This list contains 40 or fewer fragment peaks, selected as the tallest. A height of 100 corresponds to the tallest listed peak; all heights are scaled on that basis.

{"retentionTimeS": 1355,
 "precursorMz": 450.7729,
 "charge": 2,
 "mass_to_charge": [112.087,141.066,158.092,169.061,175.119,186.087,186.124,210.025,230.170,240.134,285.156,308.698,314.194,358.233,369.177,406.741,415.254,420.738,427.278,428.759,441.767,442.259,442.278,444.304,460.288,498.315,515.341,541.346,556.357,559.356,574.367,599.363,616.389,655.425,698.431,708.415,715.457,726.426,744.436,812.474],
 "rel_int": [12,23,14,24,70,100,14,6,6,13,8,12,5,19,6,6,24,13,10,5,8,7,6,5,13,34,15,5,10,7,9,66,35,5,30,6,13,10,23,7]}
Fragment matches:
| m/z | ion |
|---|---|
| 175.119 | y1 +R |
| 444.304 | y3 +IR |
| 515.341 | y4 +A |
| 616.389 | y5 +T |
| 308.698 | y5++ |
| 715.457 | y6 +V |
| 358.233 | y6++ |
| 415.254 | y7++ +N |
| 186.087 | b2 +AN |
| 285.156 | b3 +V |
| 726.426 | b7 |
| 314.194 | y2-NH3 |
| 427.278 | y3-NH3 |
| 498.315 | y4-NH3 |
| 599.363 | y5-NH3 |
| 698.431 | y6-NH3 |
| 812.474 | y7-NH3 |
| 406.741 | y7-NH3++ |
| 169.061 | b2-NH3 |
| 369.177 | b4-NH3 |
| 708.415 | b7-H2O |
| 158.092 | a2 |
| 441.767 | prec-H2O++ |
| 442.259 | prec-NH3++ |
| 442.278 | internal-TAIR |
| 112.087 | R-NH3 immonium |
ID: ANVTAIRR - very high, 99%
PTMs: none
Elemental formula: C37H69N15O11
Error: +1.3 ppm
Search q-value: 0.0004
From protein: T-complex protein 1 subunit gamma (Cct3, P80318)
Measured neutral mass: 899.531 Da
Residues the ladder does not order: I6-R7

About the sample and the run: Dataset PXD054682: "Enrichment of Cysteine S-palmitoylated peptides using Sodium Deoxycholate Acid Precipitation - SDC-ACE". Species in the dataset: Acyrthosiphon pisum and Mus musculus. Sample conditions: material: tissue membrane protein fraction (pooled TMT mix of six tissues); tmt channels: kidney, heart, brain, liver, brown adipose tissue, white adipose tissue (2 replicates each), tissue mixture; extract: SDC-ACE enriched de-palmitoylated peptides; method: TMTpro labelling, high pH RP fractionation, Orbitrap Exploris 480, HCD; fraction: high pH fraction 05. The proteins were cleaved with trypsin. Method used for fragmentation: HCD.